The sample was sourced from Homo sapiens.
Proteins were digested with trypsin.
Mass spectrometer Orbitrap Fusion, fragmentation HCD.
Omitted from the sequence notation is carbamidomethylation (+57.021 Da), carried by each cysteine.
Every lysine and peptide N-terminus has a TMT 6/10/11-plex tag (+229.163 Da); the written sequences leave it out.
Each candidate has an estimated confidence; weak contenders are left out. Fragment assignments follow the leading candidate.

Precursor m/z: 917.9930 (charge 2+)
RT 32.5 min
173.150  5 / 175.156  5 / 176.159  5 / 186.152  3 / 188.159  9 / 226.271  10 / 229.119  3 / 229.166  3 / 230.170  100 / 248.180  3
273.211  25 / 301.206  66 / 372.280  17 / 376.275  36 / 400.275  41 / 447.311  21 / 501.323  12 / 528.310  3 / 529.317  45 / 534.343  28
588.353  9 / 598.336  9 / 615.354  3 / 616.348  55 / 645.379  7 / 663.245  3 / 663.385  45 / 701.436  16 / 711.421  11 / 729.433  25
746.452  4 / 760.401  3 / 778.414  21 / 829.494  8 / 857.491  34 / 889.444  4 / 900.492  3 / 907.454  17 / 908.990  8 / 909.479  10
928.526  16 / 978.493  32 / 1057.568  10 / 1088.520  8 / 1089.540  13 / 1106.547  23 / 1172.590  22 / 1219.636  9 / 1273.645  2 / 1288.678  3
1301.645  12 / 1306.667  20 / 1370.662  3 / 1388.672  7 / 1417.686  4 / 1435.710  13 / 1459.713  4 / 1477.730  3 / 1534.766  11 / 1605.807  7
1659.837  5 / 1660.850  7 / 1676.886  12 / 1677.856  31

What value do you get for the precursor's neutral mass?
1833.971 Da, where the mass equals 2 times (m/z − 1.00728).

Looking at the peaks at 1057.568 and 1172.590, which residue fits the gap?
The step is 115.022; aspartate (D) has residue mass 115.027 and matches it.

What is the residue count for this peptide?
Length: 13 residues.

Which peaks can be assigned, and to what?
376.28 = y1 +K | 447.31 = y2 +A | 534.34 = y3 +S | 663.39 = y4 +E | 778.41 = y5 +D | 907.45 = y6 +E | 978.49 = y7 +A | 1106.55 = y8 +Q | 1219.64 = y9 +I | 1306.67 = y10 +S | 1435.71 = y11 +E | 1534.77 = y12 +V | 301.21 = b1 +A | 400.28 = b2 +V | 529.32 = b3 +E | 616.35 = b4 +S | 729.43 = b5 +I | 857.49 = b6 +Q | 928.53 = b7 +A | 1057.57 = b8 +E | 1172.59 = b9 +D | 1301.65 = b10 +E | 1388.67 = b11 +S | 1459.71 = b12 +A | 645.38 = y4-H2O | 760.40 = y5-H2O | 889.44 = y6-H2O | 1417.69 = y11-H2O | 598.34 = b4-H2O | 711.42 = b5-H2O | 1370.66 = b11-H2O | 273.21 = a1 | 372.28 = a2 | 501.32 = a3 | 588.35 = a4 | 701.44 = a5 | 829.49 = a6 | 1273.65 = a10 | 908.99 = precursor-H2O²⁺ | 909.48 = precursor-NH3²⁺ | 229.12 = int. VE | 230.17 = cleaved tag

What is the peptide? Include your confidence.
AVESIQAEDESAK
Chance of being right: 0.99

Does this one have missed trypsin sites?
None.

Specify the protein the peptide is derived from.
E3 ubiquitin-protein transferase MAEA (MAEA, Q7L5Y9), residues 85 to 97.

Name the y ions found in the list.
y1, y2, y3, y4, y5, y6, y7, y8, y9, y10, y11 and y12.